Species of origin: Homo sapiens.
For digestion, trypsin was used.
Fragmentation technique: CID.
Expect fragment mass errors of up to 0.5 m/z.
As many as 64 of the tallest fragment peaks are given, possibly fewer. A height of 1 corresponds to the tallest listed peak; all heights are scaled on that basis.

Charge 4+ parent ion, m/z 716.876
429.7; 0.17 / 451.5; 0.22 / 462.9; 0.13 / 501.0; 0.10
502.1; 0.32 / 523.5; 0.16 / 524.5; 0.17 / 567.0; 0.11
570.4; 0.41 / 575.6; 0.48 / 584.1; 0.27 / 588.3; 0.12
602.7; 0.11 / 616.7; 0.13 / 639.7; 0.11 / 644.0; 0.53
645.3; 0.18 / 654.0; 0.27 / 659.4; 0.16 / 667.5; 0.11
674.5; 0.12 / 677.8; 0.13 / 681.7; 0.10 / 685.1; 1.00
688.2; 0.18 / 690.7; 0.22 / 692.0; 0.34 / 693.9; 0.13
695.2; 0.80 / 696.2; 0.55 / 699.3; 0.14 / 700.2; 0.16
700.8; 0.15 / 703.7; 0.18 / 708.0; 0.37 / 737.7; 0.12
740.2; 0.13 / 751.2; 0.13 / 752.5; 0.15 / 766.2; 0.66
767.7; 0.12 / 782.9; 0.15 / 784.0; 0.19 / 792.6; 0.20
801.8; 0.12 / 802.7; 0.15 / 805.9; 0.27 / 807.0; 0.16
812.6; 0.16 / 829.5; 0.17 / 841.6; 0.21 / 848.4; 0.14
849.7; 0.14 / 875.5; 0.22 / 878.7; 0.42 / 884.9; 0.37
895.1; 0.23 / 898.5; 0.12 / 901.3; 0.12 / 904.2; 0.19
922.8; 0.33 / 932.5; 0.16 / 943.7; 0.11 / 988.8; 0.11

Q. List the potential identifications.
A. VNESSHYDLAFTDVHFK[TMTpro]PGQIR (firm, 99%)

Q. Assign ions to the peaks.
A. 570.4: y5; 502.1: y6++; 575.6: y7++; 644.0: y8++; 801.8: y11++; 884.9: y20+++; 922.8: y21+++ or b16-H2O++